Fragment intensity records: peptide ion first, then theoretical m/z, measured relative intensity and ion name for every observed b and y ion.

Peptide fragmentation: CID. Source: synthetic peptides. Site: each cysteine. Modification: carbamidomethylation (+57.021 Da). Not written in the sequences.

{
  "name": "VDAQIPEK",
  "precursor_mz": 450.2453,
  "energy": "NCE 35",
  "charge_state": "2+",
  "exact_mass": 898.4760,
  "moz": [800.41, 753.38, 685.39, 624.34, 614.35, 527.28, 486.29, 414.20, 400.71, 373.21, 343.20, 307.68, 286.14, 276.16, 215.10, 147.11],
  "RelativeIntensity": [268, 32, 999, 10, 170, 247, 252, 88, 8, 584, 39, 1, 69, 15, 349, 17],
  "annotation": ["y7", "b7", "y6", "b6", "y5", "b5", "y4", "b4", "y7(2+)", "y3", "y6(2+)", "y5(2+)", "b3", "y2", "b2", "y1"]
}

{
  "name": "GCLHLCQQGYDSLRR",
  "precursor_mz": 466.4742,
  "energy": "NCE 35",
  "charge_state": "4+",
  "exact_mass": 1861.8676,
  "moz": [1054.46, 997.43, 869.38, 844.89, 809.43, 766.87, 766.83, 741.32, 710.29, 698.34, 666.78, 646.36, 641.80, 609.26, 602.62, 581.29, 563.59, 561.79, 549.28, 531.34, 527.73, 511.58, 499.22, 497.76, 468.20, 465.90, 435.19, 433.73, 428.20, 405.22, 374.86, 371.16, 332.17, 331.22, 331.14, 323.69, 291.15, 289.49, 270.48, 266.17, 234.60, 218.06, 216.13, 175.12, 166.11],
  "RelativeIntensity": [1, 1, 15, 1, 1, 2, 2, 32, 4, 65, 23, 4, 44, 6, 30, 20, 6, 82, 999, 14, 11, 196, 128, 204, 1, 1, 121, 466, 39, 36, 27, 77, 10, 11, 11, 13, 14, 5, 3, 83, 7, 84, 4, 9, 3],
  "annotation": ["b9", "b8", "b7", "b14(2+)", "y6", "y12(2+)", "b13(2+)", "b6", "b12(2+)", "y11(2+)", "b11(2+)", "y5", "y10(2+)", "b10(2+)", "y14(3+)", "b5", "b14(3+)", "y9(2+)", "y13(3+)", "y4", "b9(2+)", "y12(3+)", "b8(2+)", "y8(2+)", "b4", "y11(3+)", "b7(2+)", "y7(2+)", "y10(3+)", "y6(2+)", "y9(3+)", "b6(2+)", "y8(3+)", "y2", "b3", "y5(2+)", "b5(2+)", "y7(3+)", "y6(3+)", "y4(2+)", "b4(2+)", "b2", "y5(3+)", "y1", "y2(2+)"]
}

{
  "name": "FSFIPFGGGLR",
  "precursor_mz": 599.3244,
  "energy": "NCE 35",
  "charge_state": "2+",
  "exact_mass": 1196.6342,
  "moz": [1050.57, 1023.53, 963.54, 910.45, 853.42, 816.47, 796.40, 739.38, 703.39, 606.34, 592.31, 525.79, 495.26, 482.27, 459.27, 408.74, 402.25, 382.18, 352.20, 345.22, 288.20, 235.11, 175.12],
  "RelativeIntensity": [5, 4, 54, 1, 2, 56, 4, 8, 999, 14, 4, 5, 285, 20, 16, 14, 6, 134, 39, 2, 1, 15, 1],
  "annotation": ["y10", "b10", "y9", "b9", "b8", "y8", "b7", "b6", "y7", "y6", "b5", "y10(2+)", "b4", "y9(2+)", "y5", "y8(2+)", "y4", "b3", "y7(2+)", "y3", "y2", "b2", "y1"]
}

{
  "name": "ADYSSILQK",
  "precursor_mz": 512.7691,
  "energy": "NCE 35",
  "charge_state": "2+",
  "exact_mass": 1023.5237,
  "moz": [953.49, 878.43, 838.47, 750.37, 675.40, 637.28, 588.37, 524.20, 501.34, 477.25, 437.17, 419.74, 388.26, 350.13, 275.17, 251.17, 187.07, 147.11],
  "RelativeIntensity": [48, 335, 993, 175, 999, 157, 759, 28, 198, 79, 265, 791, 304, 254, 155, 46, 250, 48],
  "annotation": ["y8", "b8", "y7", "b7", "y6", "b6", "y5", "b5", "y4", "y8(2+)", "b4", "y7(2+)", "y3", "b3", "y2", "y4(2+)", "b2", "y1"]
}

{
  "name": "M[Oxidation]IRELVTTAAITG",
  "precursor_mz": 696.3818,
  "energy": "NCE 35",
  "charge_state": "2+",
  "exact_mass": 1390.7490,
  "moz": [1244.72, 1215.68, 1131.64, 1102.59, 1031.56, 975.54, 960.52, 859.47, 846.49, 758.42, 733.41, 659.35, 658.87, 634.34, 622.86, 608.34, 566.32, 551.80, 546.27, 533.29, 516.28, 480.76, 432.25, 430.24, 417.23, 361.21, 290.17, 261.13],
  "RelativeIntensity": [1, 37, 3, 173, 61, 3, 23, 32, 1, 70, 5, 999, 999, 40, 10, 519, 3, 730, 6, 33, 109, 5, 8, 2, 5, 14, 20, 1],
  "annotation": ["y12", "b11", "y11", "b10", "b9", "y10", "b8", "b7", "y9", "b6", "y8", "b5", "b12(2+)", "y7", "y12(2+)", "b11(2+)", "y11(2+)", "b10(2+)", "b4", "y6", "b9(2+)", "b8(2+)", "y5", "b7(2+)", "b3", "y4", "y3", "b2"]
}

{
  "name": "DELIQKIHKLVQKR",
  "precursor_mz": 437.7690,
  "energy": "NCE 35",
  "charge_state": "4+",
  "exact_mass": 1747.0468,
  "moz": [1105.64, 1021.66, 977.54, 908.58, 840.48, 817.02, 787.47, 771.52, 752.50, 727.40, 723.43, 695.95, 659.40, 643.42, 639.41, 609.86, 599.30, 575.38, 553.32, 545.01, 530.34, 525.32, 511.34, 489.27, 471.24, 464.31, 454.79, 431.27, 426.61, 406.91, 386.26, 383.92, 369.22, 364.20, 358.16, 341.23, 326.52, 322.22, 303.53, 303.21, 257.84, 245.08, 216.14, 215.15, 177.45, 175.12, 152.11],
  "RelativeIntensity": [1, 1, 1, 1, 3, 1, 1, 7, 2, 7, 4, 13, 4, 44, 115, 11, 8, 86, 3, 51, 38, 27, 77, 12, 17, 999, 96, 37, 150, 20, 49, 44, 3, 10, 73, 28, 2, 18, 25, 25, 3, 272, 4, 2, 1, 35, 1],
  "annotation": ["b9", "y8", "b8", "y7", "b7", "y13(2+)", "b13(2+)", "y6", "y12(2+)", "b6", "b12(2+)", "y11(2+)", "b11(2+)", "y5", "y10(2+)", "b10(2+)", "b5", "y9(2+)", "b9(2+)", "y13(3+)", "y4", "b13(3+)", "y8(2+)", "b8(2+)", "b4", "y11(3+)", "y7(2+)", "y3", "y10(3+)", "b10(3+)", "y6(2+)", "y9(3+)", "b9(3+)", "b6(2+)", "b3", "y8(3+)", "b8(3+)", "y5(2+)", "y7(3+)", "y2", "y6(3+)", "b2", "y3(2+)", "y5(3+)", "y4(3+)", "y1", "y2(2+)"]
}

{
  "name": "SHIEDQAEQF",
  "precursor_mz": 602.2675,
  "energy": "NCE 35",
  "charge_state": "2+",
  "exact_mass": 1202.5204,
  "moz": [1116.50, 1038.45, 979.44, 910.39, 866.35, 781.35, 737.31, 710.31, 622.28, 582.25, 519.73, 494.22, 467.22, 455.70, 423.19, 391.18, 355.66, 338.18, 294.14, 225.10],
  "RelativeIntensity": [1, 361, 12, 822, 14, 597, 63, 328, 44, 94, 999, 111, 136, 706, 81, 108, 8, 34, 278, 23],
  "annotation": ["y9", "b9", "y8", "b8", "y7", "b7", "y6", "b6", "y5", "b5", "b9(2+)", "y4", "b4", "b8(2+)", "y3", "b7(2+)", "b6(2+)", "b3", "y2", "b2"]
}

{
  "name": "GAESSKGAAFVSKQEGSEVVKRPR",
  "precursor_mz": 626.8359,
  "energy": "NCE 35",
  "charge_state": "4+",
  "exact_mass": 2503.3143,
  "moz": [1477.73, 1348.69, 1220.63, 1156.64, 1124.11, 1092.53, 1039.03, 1027.60, 1005.50, 973.03, 970.58, 944.52, 925.45, 909.01, 906.43, 883.55, 875.92, 873.49, 816.44, 799.95, 792.76, 777.41, 767.88, 759.36, 754.50, 750.42, 749.74, 739.37, 720.73, 706.90, 693.02, 691.72, 688.33, 674.85, 655.44, 650.33, 649.03, 642.85, 630.02, 610.82, 606.34, 584.28, 582.66, 578.83, 560.27, 556.37, 546.77, 541.27, 533.64, 514.30, 512.25, 503.25, 500.61, 493.25, 485.79, 471.60, 453.72, 450.23, 442.28, 432.17, 428.91, 428.27, 386.22, 380.19, 377.76, 345.14, 343.21, 328.22, 324.20, 309.15, 295.19, 278.69, 272.17, 258.11, 252.17, 219.15, 186.13],
  "RelativeIntensity": [2, 2, 18, 2, 2, 55, 1, 13, 90, 133, 10, 43, 23, 42, 125, 23, 36, 118, 9, 120, 259, 38, 33, 126, 49, 999, 270, 68, 219, 328, 24, 236, 151, 60, 34, 40, 329, 344, 25, 114, 170, 78, 153, 324, 49, 60, 26, 55, 129, 306, 21, 30, 131, 8, 34, 67, 36, 4, 42, 26, 29, 28, 13, 15, 153, 11, 32, 21, 3, 13, 7, 6, 69, 19, 2, 5, 3],
  "annotation": ["b15", "b14", "b13", "y10", "y21(2+)", "b12", "b21(2+)", "y9", "b11", "y18(2+)", "y8", "y17(2+)", "b19(2+)", "y16(2+)", "b10", "y7", "b18(2+)", "y15(2+)", "y23(3+)", "y14(2+)", "y22(3+)", "b23(3+)", "b16(2+)", "b9", "y6", "y13(2+)", "y21(3+)", "b15(2+)", "y20(3+)", "y12(2+)", "b21(3+)", "y19(3+)", "b8", "b14(2+)", "y5", "b20(3+)", "y18(3+)", "y11(2+)", "y17(3+)", "b13(2+)", "y16(3+)", "b18(3+)", "y15(3+)", "y10(2+)", "b6", "y4", "b12(2+)", "b17(3+)", "y14(3+)", "y9(2+)", "b16(3+)", "b11(2+)", "y13(3+)", "b15(3+)", "y8(2+)", "y12(3+)", "b10(2+)", "b14(3+)", "y7(2+)", "b5", "y11(3+)", "y3", "y10(3+)", "b9(2+)", "y6(2+)", "b4", "y9(3+)", "y5(2+)", "y8(3+)", "b7(2+)", "y7(3+)", "y4(2+)", "y2", "b3", "y6(3+)", "y5(3+)", "y4(3+)"]
}

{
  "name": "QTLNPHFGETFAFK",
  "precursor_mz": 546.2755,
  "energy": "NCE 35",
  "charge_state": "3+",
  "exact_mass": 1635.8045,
  "moz": [1180.58, 1083.53, 946.47, 895.44, 838.42, 799.40, 754.88, 745.86, 742.38, 704.36, 691.35, 672.32, 647.81, 636.80, 613.33, 590.79, 563.27, 554.29, 542.27, 512.29, 473.74, 457.24, 448.22, 419.71, 400.20, 365.22, 346.18, 343.20, 307.17, 294.18, 256.65, 230.11, 183.11],
  "RelativeIntensity": [1, 1, 77, 1, 1, 67, 24, 16, 7, 101, 2, 2, 162, 1, 16, 999, 2, 4, 6, 10, 18, 5, 5, 4, 2, 5, 7, 2, 3, 10, 1, 8, 3],
  "annotation": ["y10", "y9", "y8", "b8", "b7", "y7", "y13(2+)", "b13(2+)", "y6", "y12(2+)", "b6", "b12(2+)", "y11(2+)", "b11(2+)", "y5", "y10(2+)", "b10(2+)", "b5", "y9(2+)", "y4", "y8(2+)", "b4", "b8(2+)", "b7(2+)", "y7(2+)", "y3", "b6(2+)", "b3", "y5(2+)", "y2", "y4(2+)", "b2", "y3(2+)"]
}

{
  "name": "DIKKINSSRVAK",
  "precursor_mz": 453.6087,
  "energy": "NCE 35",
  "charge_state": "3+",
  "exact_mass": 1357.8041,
  "moz": [1002.61, 886.50, 874.51, 799.47, 761.43, 712.44, 647.38, 622.40, 606.86, 598.39, 571.34, 565.85, 560.35, 521.80, 501.81, 485.31, 473.32, 443.75, 437.76, 400.24, 381.22, 357.21, 356.72, 324.20, 317.22, 299.70, 280.68, 243.16, 229.12, 218.15, 179.11, 159.11, 147.11],
  "RelativeIntensity": [12, 1, 69, 1, 49, 4, 65, 33, 258, 90, 37, 997, 33, 30, 999, 25, 15, 28, 183, 10, 76, 10, 8, 15, 9, 6, 5, 5, 55, 9, 1, 1, 20],
  "annotation": ["y9", "b8", "y8", "b7", "y7", "b6", "y6", "y11(2+)", "b11(2+)", "b5", "b10(2+)", "y10(2+)", "y5", "b9(2+)", "y9(2+)", "b4", "y4", "b8(2+)", "y8(2+)", "b7(2+)", "y7(2+)", "b3", "b6(2+)", "y6(2+)", "y3", "b5(2+)", "y5(2+)", "b4(2+)", "b2", "y2", "b3(2+)", "y3(2+)", "y1"]
}

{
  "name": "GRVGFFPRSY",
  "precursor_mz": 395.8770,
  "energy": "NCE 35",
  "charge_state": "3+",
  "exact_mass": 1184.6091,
  "moz": [873.43, 816.40, 761.41, 669.34, 664.36, 522.27, 517.29, 502.77, 459.26, 437.22, 425.21, 408.71, 381.21, 370.22, 335.17, 332.68, 313.20, 269.11, 261.64, 259.15, 214.13, 213.11, 182.08, 157.10],
  "RelativeIntensity": [1, 1, 2, 17, 97, 675, 51, 40, 9, 20, 11, 3, 23, 4, 71, 999, 2, 4, 273, 21, 4, 2, 21, 4],
  "annotation": ["y7", "y6", "b7", "y5", "b6", "y4", "b5", "b9(2+)", "b8(2+)", "y7(2+)", "y3", "y6(2+)", "b7(2+)", "b4", "y5(2+)", "b6(2+)", "b3", "y2", "y4(2+)", "b5(2+)", "b2", "y3(2+)", "y1", "b3(2+)"]
}

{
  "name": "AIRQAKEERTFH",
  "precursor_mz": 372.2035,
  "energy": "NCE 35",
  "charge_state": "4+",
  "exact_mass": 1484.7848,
  "moz": [946.47, 818.38, 689.34, 668.42, 651.34, 592.33, 560.29, 540.33, 509.26, 473.74, 472.26, 469.29, 463.76, 444.25, 434.56, 409.69, 404.19, 399.24, 395.22, 345.17, 341.23, 339.84, 334.71, 316.16, 309.51, 303.15, 280.65, 273.46, 266.49, 235.15, 230.45, 202.60, 185.13, 171.12, 156.08],
  "RelativeIntensity": [1, 48, 21, 27, 5, 7, 25, 159, 193, 162, 272, 126, 53, 324, 593, 234, 30, 510, 42, 999, 241, 103, 71, 13, 5, 26, 105, 2, 6, 30, 4, 2, 19, 2, 226],
  "annotation": ["y7", "y6", "y5", "b6", "y10(2+)", "b10(2+)", "y4", "b5", "y8(2+)", "y7(2+)", "y11(3+)", "b4", "b8(2+)", "b11(3+)", "y10(3+)", "y6(2+)", "y3", "b7(2+)", "b10(3+)", "y5(2+)", "b3", "y8(3+)", "b6(2+)", "y7(3+)", "b8(3+)", "y2", "y4(2+)", "y6(3+)", "b7(3+)", "b4(2+)", "y5(3+)", "y3(2+)", "b2", "b3(2+)", "y1"]
}

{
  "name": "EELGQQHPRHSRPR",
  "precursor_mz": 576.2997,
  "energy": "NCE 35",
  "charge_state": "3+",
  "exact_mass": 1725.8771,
  "moz": [1075.53, 919.43, 822.37, 776.89, 734.90, 728.36, 685.32, 678.36, 652.36, 650.31, 649.85, 606.80, 585.82, 557.26, 538.27, 521.79, 515.30, 453.26, 429.20, 428.27, 404.74, 372.18, 326.69, 272.17, 259.09, 258.16, 214.64, 175.12],
  "RelativeIntensity": [4, 4, 94, 112, 999, 73, 20, 859, 74, 261, 261, 30, 198, 133, 68, 236, 92, 752, 12, 86, 35, 3, 93, 28, 164, 2, 10, 5],
  "annotation": ["b9", "b8", "b7", "b13(2+)", "y12(2+)", "b12(2+)", "b6", "y11(2+)", "y5", "b11(2+)", "y10(2+)", "b10(2+)", "y9(2+)", "b5", "b9(2+)", "y8(2+)", "y4", "y7(2+)", "b4", "y3", "y6(2+)", "b3", "y5(2+)", "y2", "b2", "y4(2+)", "y3(2+)", "y1"]
}